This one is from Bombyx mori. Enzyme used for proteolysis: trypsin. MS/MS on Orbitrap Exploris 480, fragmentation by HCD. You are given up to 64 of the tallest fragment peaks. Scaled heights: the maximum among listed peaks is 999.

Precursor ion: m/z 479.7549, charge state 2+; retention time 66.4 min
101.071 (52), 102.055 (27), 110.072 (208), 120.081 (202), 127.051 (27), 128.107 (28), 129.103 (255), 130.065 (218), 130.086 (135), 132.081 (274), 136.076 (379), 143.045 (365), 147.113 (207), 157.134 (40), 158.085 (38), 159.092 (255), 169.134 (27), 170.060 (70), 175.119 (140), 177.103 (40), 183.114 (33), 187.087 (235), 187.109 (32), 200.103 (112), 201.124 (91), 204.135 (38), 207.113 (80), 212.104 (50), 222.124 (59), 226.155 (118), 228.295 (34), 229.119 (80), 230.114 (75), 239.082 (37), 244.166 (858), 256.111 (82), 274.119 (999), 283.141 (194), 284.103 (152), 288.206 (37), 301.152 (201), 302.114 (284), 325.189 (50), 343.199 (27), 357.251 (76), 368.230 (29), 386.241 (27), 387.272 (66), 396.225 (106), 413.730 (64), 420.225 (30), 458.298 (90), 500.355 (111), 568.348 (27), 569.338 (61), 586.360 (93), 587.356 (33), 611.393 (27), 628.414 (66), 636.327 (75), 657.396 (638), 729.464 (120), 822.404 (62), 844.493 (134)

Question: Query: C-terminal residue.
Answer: Lysine, written K.

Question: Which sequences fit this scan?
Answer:
  DWAQTLPK, very strong

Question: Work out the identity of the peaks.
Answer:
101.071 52 imm. Q
102.055 27 unassigned
110.072 208 unassigned
120.081 202 unassigned
127.051 27 unassigned
128.107 28 unassigned
129.103 255 y1-H2O
130.065 218 unassigned
130.086 135 y1-NH3
132.081 274 unassigned
136.076 379 unassigned
143.045 365 unassigned
147.113 207 y1
157.134 40 unassigned
158.085 38 unassigned
159.092 255 imm. W
169.134 27 unassigned
170.060 70 unassigned
175.119 140 unassigned
177.103 40 unassigned
183.114 33 unassigned
187.087 235 unassigned
187.109 32 unassigned
200.103 112 int AQ
201.124 91 unassigned
204.135 38 unassigned
207.113 80 unassigned
212.104 50 int QT-H2O
222.124 59 unassigned
226.155 118 y2-H2O
228.295 34 unassigned
229.119 80 unassigned
230.114 75 int QT
239.082 37 unassigned
244.166 858 y2
256.111 82 unassigned
274.119 999 a2
283.141 194 int AQT-H2O
284.103 152 b2-H2O
288.206 37 unassigned
301.152 201 int AQT
302.114 284 b2
325.189 50 int QTL-H2O
343.199 27 int QTL
357.251 76 y3
368.230 29 unassigned
386.241 27 unassigned
387.272 66 unassigned
396.225 106 unassigned
413.730 64 y7-NH3^2
420.225 30 unassigned
458.298 90 y4
500.355 111 unassigned
568.348 27 y5-H2O
569.338 61 unassigned
586.360 93 y5
587.356 33 unassigned
611.393 27 unassigned
628.414 66 unassigned
636.327 75 unassigned
657.396 638 y6
729.464 120 unassigned
822.404 62 unassigned
844.493 134 unassigned

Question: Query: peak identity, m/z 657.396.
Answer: The signal at m/z 657.396 corresponds to y6, namely the last 6 residues (AQTLPK), charge 1+.

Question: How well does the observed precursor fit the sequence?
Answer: Theory gives m/z 479.7533; the error is then +3.4 ppm.